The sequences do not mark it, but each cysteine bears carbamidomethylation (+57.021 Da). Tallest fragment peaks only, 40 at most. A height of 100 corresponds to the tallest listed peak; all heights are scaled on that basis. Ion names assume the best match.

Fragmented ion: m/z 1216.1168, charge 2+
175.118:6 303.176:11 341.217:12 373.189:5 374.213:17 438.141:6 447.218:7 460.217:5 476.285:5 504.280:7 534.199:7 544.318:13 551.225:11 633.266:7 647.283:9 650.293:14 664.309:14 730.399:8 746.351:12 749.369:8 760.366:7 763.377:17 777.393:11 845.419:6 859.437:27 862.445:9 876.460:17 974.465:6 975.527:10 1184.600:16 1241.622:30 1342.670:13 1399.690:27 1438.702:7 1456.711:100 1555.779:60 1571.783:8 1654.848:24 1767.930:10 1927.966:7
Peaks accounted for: 175.118 [y1]; 303.176 [y3]; 341.217 [b3]; 373.189 [int. CLV]; 374.213 [y4]; 438.141 [int. NYC]; 476.285 [a4]; 504.280 [b4]; 544.318 [y6]; 551.225 [int. INYC]; 647.283 [b5-NH3]; 664.309 [b5]; 730.399 [y7]; 760.366 [b6-NH3]; 777.393 [b6]; 859.437 [y8]; 876.460 [b7]; 974.465 [y9]; 975.527 [b8]; 1184.600 [y11]; 1241.622 [y12]; 1342.670 [y13]; 1399.690 [y14]; 1438.702 [y15-H2O]; 1456.711 [y15]; 1555.779 [y16]; 1654.848 [y17]; 1767.930 [y18]; 1927.966 [y19]
Peptide candidates:
- LINYCLVVGGTGPLDEWGIAGAR | good
Mods: only the fixed ones; Mass error: -7.2 ppm; Intensity explained: 83%; Bonds covered: 17 of 22; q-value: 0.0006; Measured neutral mass: 2430.219 Da; Order not fixed by the main ion series: L1-N3, P13-L14, G18-I19, G21-A22

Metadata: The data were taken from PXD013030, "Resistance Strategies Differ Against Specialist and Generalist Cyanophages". For digestion, trypsin was used. Fragmentation was carried out by HCD, with Q Exactive as the instrument.